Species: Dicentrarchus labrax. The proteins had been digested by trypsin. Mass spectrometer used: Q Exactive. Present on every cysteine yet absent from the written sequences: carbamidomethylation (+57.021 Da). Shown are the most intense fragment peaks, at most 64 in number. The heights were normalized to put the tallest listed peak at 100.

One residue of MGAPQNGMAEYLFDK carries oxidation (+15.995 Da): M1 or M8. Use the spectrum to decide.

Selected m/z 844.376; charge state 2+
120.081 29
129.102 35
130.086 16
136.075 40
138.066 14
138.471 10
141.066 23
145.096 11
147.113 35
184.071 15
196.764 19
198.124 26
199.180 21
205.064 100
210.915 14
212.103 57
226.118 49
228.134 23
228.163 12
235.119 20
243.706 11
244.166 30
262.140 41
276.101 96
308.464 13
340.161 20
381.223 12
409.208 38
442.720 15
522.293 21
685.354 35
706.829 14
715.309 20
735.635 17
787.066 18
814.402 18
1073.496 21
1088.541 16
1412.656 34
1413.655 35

Modification at M1 explains b2 at 205.064, b3 at 276.101 and y12 at 1412.656; modification at M8 does not. Modification site M1, peptide M(ox)GAPQNGMAEYLFDK.

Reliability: 0.99
Fragment ions: imm. F 120.08, y1-H2O 129.10, y1-NH3 130.09, imm. Y 136.08, b2-CH4SO 141.07, y1 147.11, internal PQ-CO 198.12, b2 205.06, b3-CH4SO 212.10, internal PQ 226.12, y2 262.14, b3 276.10, internal PQN 340.16, y3 409.21, y4 522.29, y5 685.35, y12²⁺ 706.83, y6 814.40, y9 1073.50, y12 1412.66, y12 13C 1413.66